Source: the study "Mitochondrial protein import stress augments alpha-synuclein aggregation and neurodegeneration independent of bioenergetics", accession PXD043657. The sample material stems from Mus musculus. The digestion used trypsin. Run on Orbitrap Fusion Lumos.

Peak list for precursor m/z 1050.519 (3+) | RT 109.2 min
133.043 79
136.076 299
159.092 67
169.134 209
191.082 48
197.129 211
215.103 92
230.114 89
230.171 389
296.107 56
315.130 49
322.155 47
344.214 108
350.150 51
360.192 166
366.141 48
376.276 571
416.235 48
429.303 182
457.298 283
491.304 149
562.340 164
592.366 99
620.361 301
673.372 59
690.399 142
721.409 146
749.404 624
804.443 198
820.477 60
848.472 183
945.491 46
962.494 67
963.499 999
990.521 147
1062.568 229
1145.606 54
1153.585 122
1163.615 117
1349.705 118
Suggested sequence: [TMT6plex]-GGLYEVDVTQGEC[Carbamidomethyl]YPVYWNQADK[TMT6plex] - very strong
Molecular formula: C136[13C]8H211N31[15N]2O44S
Calculated mass: 3148.5217 Da
Protein: DDHD domain containing 1 (Ddhd1, F8WIJ5)
Protein positions: 245-267
Organism: Mus musculus
Precursor neutral mass: 3148.535 Da
Residues the ladder does not order: G1-G2, Q10-Y14, P15-V16
Peak annotations:
- y1, 376.28
- y2, 491.30
- y3, 562.34
- y4, 690.40
- y5, 804.44
- y6, 990.52
- y7, 1153.59
- y9, 1349.71
- b2, 344.21
- b3, 457.30
- b4, 620.36
- b5, 749.40
- b6, 848.47
- b7, 963.50
- b8, 1062.57
- b9, 1163.62
- y4-NH3, 673.37
- b7-H2O, 945.49
- b9-H2O, 1145.61
- a3, 429.30
- a4, 592.37
- a5, 721.41
- a6, 820.48
- internal PV-CO, 169.13
- internal PV, 197.13
- internal VD, 215.10
- internal TQ, 230.11
- internal QGE, 315.13
- internal YW-CO, 322.16
- internal YW, 350.15
- internal YPV, 360.19
- Imm-C(cam), 133.04
- Imm-Y, 136.08
- Imm-W, 159.09
- tag ion, 230.17